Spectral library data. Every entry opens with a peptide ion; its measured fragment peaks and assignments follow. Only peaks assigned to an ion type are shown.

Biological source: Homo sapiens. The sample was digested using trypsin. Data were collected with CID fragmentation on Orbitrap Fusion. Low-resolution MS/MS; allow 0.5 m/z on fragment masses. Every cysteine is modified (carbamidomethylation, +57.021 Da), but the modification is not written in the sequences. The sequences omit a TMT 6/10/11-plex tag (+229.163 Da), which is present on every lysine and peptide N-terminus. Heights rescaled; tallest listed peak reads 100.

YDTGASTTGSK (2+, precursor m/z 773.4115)
```text
376.3: 11 y1
393.3: 15 b1
508.3: 93 b2
509.3: 15 b2 isotope
520.4: 18 y3
609.3: 13 b3
621.4: 16 y4
666.4: 13 b4
709.4: 9 a5
722.5: 17 y5
723.6: 8 y5 isotope
737.5: 28 b5
738.4: 8 b5 isotope
764.6: 47 precursor-H2O 2+
809.5: 33 y6
824.4: 12 b6
880.6: 12 y7
937.6: 27 y8
938.5: 11 y8 isotope
1026.6: 9 b8
1038.6: 100 y9
1039.6: 46 y9 isotope
1153.6: 31 y10
1154.6: 12 y10 isotope
```
Reliability: 99%

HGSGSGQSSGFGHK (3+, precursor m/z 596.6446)
```text
376.3: 100 y1
420.8: 51 b7 2+
431.5: 30 y6 2+
464.3: 43 b8 2+
474.7: 28 y7 2+ or y13 3+
513.4: 58 y2
536.4: 35 b10 2+
570.4: 99 y3
591.0: 85 precursor-H2O 3+
638.5: 32 b12 2+
707.1: 65 b13 2+
711.6: 40 y13 2+
717.3: 30 y4
774.5: 31 y5
840.4: 29 b7
```
Reliability: 99%

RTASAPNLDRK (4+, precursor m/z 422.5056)
```text
266.8: 88 y2 2+
358.8: 31 b5 2+
376.3: 35 y1
407.2: 23 b6 2+
464.4: 70 b7 2+
486.5: 93 y6 2+
515.4: 13 y2-NH3
521.0: 29 b8 2+
565.5: 36 y8 2+
578.5: 100 b9 2+
601.1: 22 y9 2+
```
Reliability: 99%